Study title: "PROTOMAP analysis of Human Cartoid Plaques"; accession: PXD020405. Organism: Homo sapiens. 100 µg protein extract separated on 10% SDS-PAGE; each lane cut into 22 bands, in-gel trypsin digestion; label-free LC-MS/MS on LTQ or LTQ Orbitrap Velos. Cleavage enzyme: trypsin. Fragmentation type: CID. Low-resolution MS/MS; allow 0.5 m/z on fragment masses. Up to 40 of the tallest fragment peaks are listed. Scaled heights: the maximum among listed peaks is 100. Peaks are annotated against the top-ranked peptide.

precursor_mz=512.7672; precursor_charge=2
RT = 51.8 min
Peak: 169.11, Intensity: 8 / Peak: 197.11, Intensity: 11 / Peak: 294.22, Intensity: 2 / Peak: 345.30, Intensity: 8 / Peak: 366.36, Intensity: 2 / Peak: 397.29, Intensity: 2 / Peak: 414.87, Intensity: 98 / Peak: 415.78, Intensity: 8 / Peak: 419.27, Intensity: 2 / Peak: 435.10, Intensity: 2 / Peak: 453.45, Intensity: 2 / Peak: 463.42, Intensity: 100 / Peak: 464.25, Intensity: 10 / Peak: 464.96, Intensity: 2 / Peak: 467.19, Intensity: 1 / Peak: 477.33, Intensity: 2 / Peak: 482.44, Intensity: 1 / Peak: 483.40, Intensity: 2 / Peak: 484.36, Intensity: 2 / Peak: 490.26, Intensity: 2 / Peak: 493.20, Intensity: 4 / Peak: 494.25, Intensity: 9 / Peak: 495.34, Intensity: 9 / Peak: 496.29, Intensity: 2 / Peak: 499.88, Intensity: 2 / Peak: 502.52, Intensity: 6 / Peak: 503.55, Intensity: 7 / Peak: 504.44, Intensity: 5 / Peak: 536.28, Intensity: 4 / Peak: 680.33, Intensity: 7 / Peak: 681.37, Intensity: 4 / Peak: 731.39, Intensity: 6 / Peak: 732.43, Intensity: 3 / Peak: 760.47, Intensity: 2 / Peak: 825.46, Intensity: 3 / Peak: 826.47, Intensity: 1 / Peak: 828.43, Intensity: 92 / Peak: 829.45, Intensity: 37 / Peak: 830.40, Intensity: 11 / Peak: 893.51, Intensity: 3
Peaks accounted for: y3+ +LGR (345.30), y6+ +PC(pam)D (731.39), y7+ +P (828.43), y7++ (414.87), y8++ +P (463.42), b2+ +VP (197.11), b3+ +P (294.22), b6+ +PC(pam)D (680.33), a2+ (169.11), b6+ isotope (681.37), y6+ isotope (732.43), y7+ isotope (829.45)
Suggested sequence: VPPPC(pam)DLGR (confidence 65%)